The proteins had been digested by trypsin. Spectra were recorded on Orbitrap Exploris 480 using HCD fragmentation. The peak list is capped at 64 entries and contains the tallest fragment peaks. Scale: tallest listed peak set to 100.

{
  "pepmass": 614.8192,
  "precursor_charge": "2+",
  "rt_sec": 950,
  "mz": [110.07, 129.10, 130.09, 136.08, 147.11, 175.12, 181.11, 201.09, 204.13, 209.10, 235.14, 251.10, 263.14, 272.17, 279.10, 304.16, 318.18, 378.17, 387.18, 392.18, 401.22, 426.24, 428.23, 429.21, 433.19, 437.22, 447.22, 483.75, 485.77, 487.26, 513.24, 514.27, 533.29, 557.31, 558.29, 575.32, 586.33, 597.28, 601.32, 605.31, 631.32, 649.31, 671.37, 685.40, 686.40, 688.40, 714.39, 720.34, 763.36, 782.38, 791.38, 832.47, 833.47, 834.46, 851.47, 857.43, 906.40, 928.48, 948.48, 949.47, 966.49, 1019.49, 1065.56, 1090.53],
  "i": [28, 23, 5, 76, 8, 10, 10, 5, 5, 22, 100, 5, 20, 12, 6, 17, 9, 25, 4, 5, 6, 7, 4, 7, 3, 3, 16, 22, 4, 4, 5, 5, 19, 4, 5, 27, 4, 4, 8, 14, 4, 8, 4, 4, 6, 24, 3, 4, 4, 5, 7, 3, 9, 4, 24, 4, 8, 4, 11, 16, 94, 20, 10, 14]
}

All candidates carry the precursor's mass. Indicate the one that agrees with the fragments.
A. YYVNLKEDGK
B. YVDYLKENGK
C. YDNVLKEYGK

B: YVDYLKENGK.

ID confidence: 99%
Matched peaks:
129.10  y1-H2O
130.09  y1-NH3
136.08  imm(Y)
147.11  y1
204.13  y2
235.14  a2
251.10  int. DY-CO
263.14  b2
279.10  int. DY
318.18  y3
378.17  b3
392.18  int. DYL
426.24  y7++
429.21  y4-H2O
447.22  y4
483.75  y8++
533.29  y9++
557.31  y5-H2O
558.29  y5-NH3
575.32  y5
688.40  y6
851.47  y7
948.48  y8-H2O
949.47  y8-NH3
966.49  y8
1065.56  y9
Likely also present: HALDAAMVDER/2 at m/z 614.30, with y1 175.12, b2 209.10, y2 304.16, b4 437.22, y6 720.34, y7 791.38, y8 906.40, y9 1019.49, y10 1090.53